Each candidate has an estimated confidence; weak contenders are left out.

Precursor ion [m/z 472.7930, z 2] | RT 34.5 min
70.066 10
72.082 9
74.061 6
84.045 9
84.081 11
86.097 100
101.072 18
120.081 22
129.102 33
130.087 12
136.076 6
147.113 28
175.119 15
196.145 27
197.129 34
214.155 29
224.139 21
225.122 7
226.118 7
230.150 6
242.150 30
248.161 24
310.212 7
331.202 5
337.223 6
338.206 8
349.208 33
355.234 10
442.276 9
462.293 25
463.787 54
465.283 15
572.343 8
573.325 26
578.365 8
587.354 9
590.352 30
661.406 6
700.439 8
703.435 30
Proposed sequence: QLIQITTK, very high
PTMs: none
Formula: C42H77N11O13
Theoretical neutral mass: 943.5702 Da
Precursor mass error: +1.3 ppm
Matched intensity: 78%
Bond coverage: 6 of 7
Protein match: ATP-dependent zinc metalloprotease FtsH (ftsH, Q0RBH5)
Organism: Frankia alni
Measured neutral mass: 943.571 Da
Stretches of unproven order: Q1-L2
Peaks accounted for:
- 86.097: immonium L/I
- 463.787: p-H2O^2+
- 349.208: y3
- 129.102: y1-H2O
- 703.435: y6
- 242.150: b2
- 590.352: y5
- 214.155: a2
- 147.113: y1
- 573.325: y5-NH3
- 462.293: y4
- 248.161: y2
- 224.139: b2-H2O
- 101.072: a1
- 465.283: b4-H2O
- 130.087: y1-NH3
- 84.081: immonium K-NH3
- 355.234: b3
- 84.045: immonium Q-NH3
- 338.206: b3-NH3
- 572.343: y5-H2O
- 578.365: b5-H2O
- 225.122: b2-NH3
- 230.150: y2-H2O
- 337.223: b3-H2O
- 74.061: immonium T
- 331.202: y3-H2O

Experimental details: Origin (species): Frankia alni ACN14a. Sample details: strain: ACN14a. Proteins were digested with trypsin. Instrument = Q Exactive.